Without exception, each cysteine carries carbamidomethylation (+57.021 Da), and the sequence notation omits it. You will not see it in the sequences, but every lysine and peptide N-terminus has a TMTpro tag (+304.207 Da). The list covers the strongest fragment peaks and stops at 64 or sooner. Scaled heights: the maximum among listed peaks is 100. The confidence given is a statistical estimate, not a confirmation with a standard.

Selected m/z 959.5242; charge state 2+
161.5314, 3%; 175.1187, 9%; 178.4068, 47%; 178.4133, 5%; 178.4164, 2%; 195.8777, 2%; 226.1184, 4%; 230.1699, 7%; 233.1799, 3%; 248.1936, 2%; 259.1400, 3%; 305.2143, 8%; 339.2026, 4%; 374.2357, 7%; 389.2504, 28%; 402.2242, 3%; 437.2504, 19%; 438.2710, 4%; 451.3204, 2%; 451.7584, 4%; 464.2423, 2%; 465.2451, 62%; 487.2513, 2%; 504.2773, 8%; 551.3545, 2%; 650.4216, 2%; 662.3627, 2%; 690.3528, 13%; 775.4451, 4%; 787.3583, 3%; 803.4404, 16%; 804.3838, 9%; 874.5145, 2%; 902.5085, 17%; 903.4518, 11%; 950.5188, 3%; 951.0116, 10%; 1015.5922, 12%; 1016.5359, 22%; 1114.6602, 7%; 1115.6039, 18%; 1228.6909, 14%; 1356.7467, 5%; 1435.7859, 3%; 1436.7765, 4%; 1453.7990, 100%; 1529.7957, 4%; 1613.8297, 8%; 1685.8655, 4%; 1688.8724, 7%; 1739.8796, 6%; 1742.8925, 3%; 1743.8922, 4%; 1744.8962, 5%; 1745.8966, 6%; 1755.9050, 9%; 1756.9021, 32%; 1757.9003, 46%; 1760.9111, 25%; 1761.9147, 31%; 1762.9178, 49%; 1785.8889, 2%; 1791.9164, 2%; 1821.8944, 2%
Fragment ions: 175.1187 -> y1, 389.2504 -> y3, 504.2773 -> y4, 804.3838 -> y7, 903.4518 -> y8, 1016.5359 -> y9, 1115.6039 -> y10, 1356.7467 -> y12, 1453.7990 -> y13, 465.2451 -> b1, 690.3528 -> b3, 803.4404 -> b4, 902.5085 -> b5, 1015.5922 -> b6, 1114.6602 -> b7, 1529.7957 -> b11, 259.1400 -> y2-NH3, 487.2513 -> y4-NH3, 787.3583 -> y7-NH3, 1435.7859 -> y13-H2O, 1436.7765 -> y13-NH3, 437.2504 -> a1, 662.3627 -> a3, 775.4451 -> a4, 874.5145 -> a5, 950.5188 -> p-H2O++, 951.0116 -> p-NH3++, 226.1184 -> internal PQ, 339.2026 -> internal PQL, 438.2710 -> internal PQLV, 551.3545 -> internal PQLVL, 650.4216 -> internal PQLVLV, 305.2143 -> intact tag
Plausible peptides: {"CPQLVLVNGEDLTR": 0.99}
Modifications: only the fixed ones
Matched intensity: 55%
Cleavages seen: 10 of 13
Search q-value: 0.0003
Protein match: DNA polymerase iota (POLI, Q9UNA4)
Measured neutral mass: 1917.034 Da
Residues whose order the peaks leave open: N8-E10, L12-T13

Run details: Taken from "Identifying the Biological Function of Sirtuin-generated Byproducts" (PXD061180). Sample origin: Homo sapiens. Experimental condition: strain: HCT116; material: cell lysate; extract: soluble fraction after 48-58 °C heat gradient; multiplexed treatments: water control, O-acetyl-ADP-ribose, ADP-ribose, nicotinamide, NAD, AMP (1 mM each). Proteins were cut into peptides with trypsin. Peptides were fragmented with HCD and the spectra were recorded on Orbitrap Fusion Lumos.